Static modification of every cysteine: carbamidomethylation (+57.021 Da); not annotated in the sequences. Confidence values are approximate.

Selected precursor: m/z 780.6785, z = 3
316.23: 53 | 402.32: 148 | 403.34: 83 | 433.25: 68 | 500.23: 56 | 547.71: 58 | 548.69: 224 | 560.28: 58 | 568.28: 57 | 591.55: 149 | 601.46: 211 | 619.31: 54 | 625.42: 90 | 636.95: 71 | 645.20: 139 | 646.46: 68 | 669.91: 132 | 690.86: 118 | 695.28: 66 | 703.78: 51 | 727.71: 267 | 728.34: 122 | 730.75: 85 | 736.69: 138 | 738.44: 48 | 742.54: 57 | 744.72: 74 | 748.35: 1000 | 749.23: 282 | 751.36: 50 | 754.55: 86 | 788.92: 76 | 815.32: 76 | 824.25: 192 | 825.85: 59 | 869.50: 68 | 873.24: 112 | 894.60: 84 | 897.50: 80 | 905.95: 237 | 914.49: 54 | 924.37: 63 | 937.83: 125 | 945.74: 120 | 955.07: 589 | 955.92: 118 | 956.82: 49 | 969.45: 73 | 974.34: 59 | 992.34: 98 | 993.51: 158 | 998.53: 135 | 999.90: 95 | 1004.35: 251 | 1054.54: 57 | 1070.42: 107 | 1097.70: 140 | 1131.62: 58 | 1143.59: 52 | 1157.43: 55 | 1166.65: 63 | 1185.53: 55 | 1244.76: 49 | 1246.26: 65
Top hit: FSVVYAKCDSSPDS(ph)AEDVRK
ID confidence: 80%
Next best: FSVVYAKCDSS(ph)PDSAEDVRK (10%)
Positional isomers that this scan does not fully resolve.
Precursor neutral mass: 2339.014 Da
Fragment annotation under the best match: 316.23 [b3-H2O]; 402.32 [y3]; 433.25 [b4]; 548.69 [y9^2]; 646.46 [y5]; 669.91 [y17^3]; 748.35 [parent-H3PO4^3]; 873.24 [y15^2]; 998.53 [y9-H3PO4]; 1004.35 [y17^2 or y18-H3PO4^2]; 1070.42 [b9]; 1097.70 [b19^2]; 1157.43 [b10]

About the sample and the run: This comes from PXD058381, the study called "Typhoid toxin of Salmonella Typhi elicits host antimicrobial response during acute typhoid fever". The biological source of the sample is Homo sapiens. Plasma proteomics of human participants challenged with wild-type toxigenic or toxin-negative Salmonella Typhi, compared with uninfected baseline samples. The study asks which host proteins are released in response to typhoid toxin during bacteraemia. Recorded for this sample: material: blood plasma, immunodepleted of 14 abundant proteins. Protein digestion was performed with trypsin. The peptide ions were fragmented by CID; the mass spectrometer was LTQ Orbitrap Elite. MS2 resolution: low (0.5 m/z tolerance).